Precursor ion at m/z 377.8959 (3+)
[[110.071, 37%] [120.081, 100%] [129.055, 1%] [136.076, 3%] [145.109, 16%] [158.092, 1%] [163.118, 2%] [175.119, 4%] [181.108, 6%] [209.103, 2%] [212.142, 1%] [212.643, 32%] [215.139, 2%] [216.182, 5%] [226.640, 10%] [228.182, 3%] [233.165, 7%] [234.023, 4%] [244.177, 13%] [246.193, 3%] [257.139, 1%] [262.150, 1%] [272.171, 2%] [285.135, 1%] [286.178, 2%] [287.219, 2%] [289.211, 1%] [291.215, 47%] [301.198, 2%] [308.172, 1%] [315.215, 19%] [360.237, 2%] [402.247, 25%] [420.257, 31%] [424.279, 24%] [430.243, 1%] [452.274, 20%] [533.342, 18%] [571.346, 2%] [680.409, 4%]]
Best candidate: [iTRAQ4plex]-VAHFLEK[iTRAQ4plex], almost certain, 99%
Elemental formula: C48[13C]6H86N12[15N]2O12 | Precursor mass error: -2.9 ppm | Backbone bonds with an ion: 6 of 6 | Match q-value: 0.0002 | Protein: Coatomer subunit beta' (Copb2, O55029) | Taxon: Mus musculus | Neutral mass: 1130.666 Da
Explained peaks:
mz,ion
110.071,imm H
120.081,imm F
145.109,intact tag
181.108,AH-CO internal
209.103,AH internal
216.182,a1
226.640,b3^2
244.177,b1
257.139,HF-CO internal
285.135,HF internal
287.219,a2
291.215,y1
315.215,b2
402.247,y2-H2O
420.257,y2
424.279,a3
452.274,b3
533.342,y3
680.409,y4

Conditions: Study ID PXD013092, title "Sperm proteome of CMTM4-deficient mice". The origin of the sample is Mus musculus. The proteins had been digested by trypsin. Acquired on Q Exactive.